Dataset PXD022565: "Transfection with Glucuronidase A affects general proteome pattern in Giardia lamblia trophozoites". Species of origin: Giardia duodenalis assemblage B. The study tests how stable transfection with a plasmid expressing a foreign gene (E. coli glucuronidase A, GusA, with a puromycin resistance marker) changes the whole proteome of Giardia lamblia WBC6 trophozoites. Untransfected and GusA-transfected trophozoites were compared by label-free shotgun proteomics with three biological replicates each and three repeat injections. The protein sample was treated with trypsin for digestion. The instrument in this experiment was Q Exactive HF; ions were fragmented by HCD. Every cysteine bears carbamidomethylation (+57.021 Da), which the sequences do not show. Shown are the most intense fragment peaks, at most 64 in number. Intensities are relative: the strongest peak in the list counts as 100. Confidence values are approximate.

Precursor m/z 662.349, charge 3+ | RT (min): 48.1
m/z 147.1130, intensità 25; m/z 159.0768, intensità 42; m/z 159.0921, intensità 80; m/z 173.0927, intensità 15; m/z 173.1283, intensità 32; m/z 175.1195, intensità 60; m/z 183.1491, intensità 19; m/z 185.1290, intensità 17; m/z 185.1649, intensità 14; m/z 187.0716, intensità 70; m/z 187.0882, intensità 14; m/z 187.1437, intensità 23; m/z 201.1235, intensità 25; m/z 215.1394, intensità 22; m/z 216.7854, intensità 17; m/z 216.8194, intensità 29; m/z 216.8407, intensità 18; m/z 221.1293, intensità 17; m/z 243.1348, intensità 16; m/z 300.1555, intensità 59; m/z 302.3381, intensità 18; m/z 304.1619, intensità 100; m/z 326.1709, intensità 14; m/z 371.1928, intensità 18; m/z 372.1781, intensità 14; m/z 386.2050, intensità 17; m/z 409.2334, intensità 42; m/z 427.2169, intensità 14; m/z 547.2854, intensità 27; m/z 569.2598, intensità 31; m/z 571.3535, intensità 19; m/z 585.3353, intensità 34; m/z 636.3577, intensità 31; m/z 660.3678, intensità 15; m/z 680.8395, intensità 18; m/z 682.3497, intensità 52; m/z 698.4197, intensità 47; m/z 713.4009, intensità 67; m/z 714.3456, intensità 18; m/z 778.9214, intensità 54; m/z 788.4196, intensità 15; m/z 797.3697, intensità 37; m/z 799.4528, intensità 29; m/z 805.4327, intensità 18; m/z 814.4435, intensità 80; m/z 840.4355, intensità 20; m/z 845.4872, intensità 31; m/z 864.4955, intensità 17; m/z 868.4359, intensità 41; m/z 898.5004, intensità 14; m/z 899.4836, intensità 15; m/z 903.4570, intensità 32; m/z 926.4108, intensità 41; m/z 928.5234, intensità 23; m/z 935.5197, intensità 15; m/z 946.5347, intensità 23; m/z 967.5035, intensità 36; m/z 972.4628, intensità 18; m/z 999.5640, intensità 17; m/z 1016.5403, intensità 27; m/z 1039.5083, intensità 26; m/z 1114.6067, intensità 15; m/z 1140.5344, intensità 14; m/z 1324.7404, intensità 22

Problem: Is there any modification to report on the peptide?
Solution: No, none.

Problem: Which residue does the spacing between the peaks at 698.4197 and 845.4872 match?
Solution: The gap equals 147.0675 and corresponds to phenylalanine (F), which has a residue mass of 147.0684.

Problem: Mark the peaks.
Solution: y1 (175.12); y3 (409.23); y4 (569.26); b5 (585.34); y5 (682.35); b6 (698.42); y6 (797.37); b7 (845.49); y7 (926.41); b8-H2O (928.52); b8 (946.53); y8 (1039.51); y9 (1140.53)

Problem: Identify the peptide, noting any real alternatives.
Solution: VRDTILFTLEDLCPHR - 99%